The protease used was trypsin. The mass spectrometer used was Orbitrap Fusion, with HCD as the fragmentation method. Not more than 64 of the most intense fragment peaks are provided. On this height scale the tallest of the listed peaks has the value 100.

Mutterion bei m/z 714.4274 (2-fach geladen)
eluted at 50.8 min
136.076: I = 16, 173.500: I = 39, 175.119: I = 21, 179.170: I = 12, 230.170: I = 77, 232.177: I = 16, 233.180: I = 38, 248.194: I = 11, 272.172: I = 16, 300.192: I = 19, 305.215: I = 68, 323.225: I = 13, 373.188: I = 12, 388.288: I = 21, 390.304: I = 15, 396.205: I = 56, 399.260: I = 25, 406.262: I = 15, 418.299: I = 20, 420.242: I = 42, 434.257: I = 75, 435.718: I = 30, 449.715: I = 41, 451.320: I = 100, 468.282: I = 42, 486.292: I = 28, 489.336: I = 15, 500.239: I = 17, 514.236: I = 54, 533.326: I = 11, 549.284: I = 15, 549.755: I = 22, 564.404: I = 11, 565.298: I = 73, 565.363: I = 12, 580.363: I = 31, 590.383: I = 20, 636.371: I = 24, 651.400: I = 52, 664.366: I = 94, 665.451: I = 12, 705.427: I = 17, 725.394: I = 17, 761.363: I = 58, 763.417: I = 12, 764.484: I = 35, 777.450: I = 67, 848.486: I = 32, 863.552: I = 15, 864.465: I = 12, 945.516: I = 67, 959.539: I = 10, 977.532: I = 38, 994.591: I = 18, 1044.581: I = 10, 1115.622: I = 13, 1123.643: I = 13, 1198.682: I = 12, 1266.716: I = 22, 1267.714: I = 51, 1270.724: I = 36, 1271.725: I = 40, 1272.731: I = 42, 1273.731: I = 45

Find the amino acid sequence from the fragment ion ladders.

The precursor ion (m/z 714.4274, charge 2+) has a neutral mass of 1426.840 Da.

y ions, from the C-terminus, starting at water plus a proton (19.018):
y1 451.320: +432.302 = K(+304.21)
y2 580.363: +129.043 = E
y3 651.400: +71.037 = A
y4 764.484: +113.084 = L/I
y5 863.552: +99.068 = V
y6 994.591: +131.039 = M
The gap from the last y ion to the whole peptide (MH+) is 433.26, which corresponds to E with the terminal +304.21

b series | from N-terminus | start H+ (1.007):
b1 434.257: +433.250 = E with the terminal +304.21
b2 565.298: +131.041 = M
b3 664.366: +99.068 = V
b4 777.450: +113.084 = L/I
b5 848.486: +71.036 = A
b6 977.532: +129.046 = E
Step from the final b ion to the whole peptide (MH+ - H2O): 432.30 = K(+304.21)

Calculated mass 1426.835 Da; matched peptide [TMTpro]-EMVLAEK[TMTpro]. The masses do not tell L from I, so that choice is not read from the ladders.

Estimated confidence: 99%
Interpreted peaks: 305.215 [cleaved tag], 406.262 [a1], 434.257 [b1], 451.320 [y1], 565.298 [b2], 580.363 [y2], 636.371 [a3], 651.400 [y3], 664.366 [b3], 764.484 [y4], 777.450 [b4], 848.486 [b5], 863.552 [y5], 977.532 [b6], 994.591 [y6]